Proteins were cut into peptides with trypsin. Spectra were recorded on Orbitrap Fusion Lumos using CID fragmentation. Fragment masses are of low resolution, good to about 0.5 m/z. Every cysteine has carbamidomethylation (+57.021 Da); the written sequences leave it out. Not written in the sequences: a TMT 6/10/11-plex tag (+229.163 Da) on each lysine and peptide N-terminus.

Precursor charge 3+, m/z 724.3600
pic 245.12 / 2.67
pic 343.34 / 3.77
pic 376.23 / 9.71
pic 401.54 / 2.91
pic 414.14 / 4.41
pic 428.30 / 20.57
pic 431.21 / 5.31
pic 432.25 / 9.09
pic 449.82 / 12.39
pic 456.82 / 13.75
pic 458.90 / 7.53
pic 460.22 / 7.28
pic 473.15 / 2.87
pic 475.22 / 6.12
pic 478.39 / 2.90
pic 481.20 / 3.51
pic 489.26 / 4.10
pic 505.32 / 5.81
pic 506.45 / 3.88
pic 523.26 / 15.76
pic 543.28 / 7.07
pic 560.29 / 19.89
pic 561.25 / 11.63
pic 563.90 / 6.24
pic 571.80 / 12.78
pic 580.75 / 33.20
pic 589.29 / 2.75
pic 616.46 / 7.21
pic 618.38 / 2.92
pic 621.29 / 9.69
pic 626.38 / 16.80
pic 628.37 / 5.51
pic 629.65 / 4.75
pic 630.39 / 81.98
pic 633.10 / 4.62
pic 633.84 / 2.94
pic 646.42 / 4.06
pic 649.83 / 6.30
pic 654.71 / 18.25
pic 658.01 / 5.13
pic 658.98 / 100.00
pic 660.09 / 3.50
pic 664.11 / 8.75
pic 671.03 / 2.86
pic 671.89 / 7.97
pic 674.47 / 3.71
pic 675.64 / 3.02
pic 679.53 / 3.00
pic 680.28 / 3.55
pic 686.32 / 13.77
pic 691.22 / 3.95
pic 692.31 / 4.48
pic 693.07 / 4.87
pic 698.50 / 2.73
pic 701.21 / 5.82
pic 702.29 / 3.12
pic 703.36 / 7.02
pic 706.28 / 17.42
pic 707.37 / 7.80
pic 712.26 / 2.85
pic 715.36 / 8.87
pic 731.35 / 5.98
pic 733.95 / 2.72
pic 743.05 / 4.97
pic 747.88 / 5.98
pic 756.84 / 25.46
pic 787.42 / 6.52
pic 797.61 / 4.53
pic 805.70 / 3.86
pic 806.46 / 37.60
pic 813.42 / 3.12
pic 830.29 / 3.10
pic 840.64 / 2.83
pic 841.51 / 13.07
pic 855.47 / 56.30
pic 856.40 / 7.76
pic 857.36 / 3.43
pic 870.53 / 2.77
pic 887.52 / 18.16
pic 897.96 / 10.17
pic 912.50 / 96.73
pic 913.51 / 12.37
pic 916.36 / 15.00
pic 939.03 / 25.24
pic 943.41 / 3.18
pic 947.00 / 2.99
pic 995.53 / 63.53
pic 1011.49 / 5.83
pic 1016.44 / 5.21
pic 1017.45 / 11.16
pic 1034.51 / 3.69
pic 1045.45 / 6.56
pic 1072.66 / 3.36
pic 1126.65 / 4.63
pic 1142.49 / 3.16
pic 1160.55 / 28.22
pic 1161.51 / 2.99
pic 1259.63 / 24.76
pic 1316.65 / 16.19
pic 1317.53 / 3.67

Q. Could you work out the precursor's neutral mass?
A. From (m/z − 1.00728) × 3 we get 2170.058 Da.

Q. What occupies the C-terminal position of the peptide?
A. The residue is tyrosine (Y).

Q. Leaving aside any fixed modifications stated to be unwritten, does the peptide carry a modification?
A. No modification to report.

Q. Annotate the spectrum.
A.
ion	m/z
y3+	432.25
y4+	560.29
y7+	855.47
y7++	428.30
y8+	912.50
y8++	456.82
y9+	1011.49
y10+	1126.65
y10++	563.90
y11++	628.37
b2+	460.22
b4+	686.32
b5+	787.42
b6+	916.36
b7+	1045.45
b7++	523.26
b8+	1160.55
b8++	580.75
b9+	1259.63
b9++	630.39
b10+	1316.65
b10++	658.98
b12++	756.84
b13++	806.46
b15++	939.03
b16++	995.53
y4-NH3+	543.28
y16-H2O++	897.96
b8-H2O+	1142.49
b8-H2O++	571.80
b9-H2O++	621.29
a7+	1017.45
y8+ 13C	913.51
b8+ 13C	1161.51
b10+ 13C	1317.53

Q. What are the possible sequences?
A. ETPETEEDVGPVVQHIY
Match confidence: near certain
Alternative assignments: none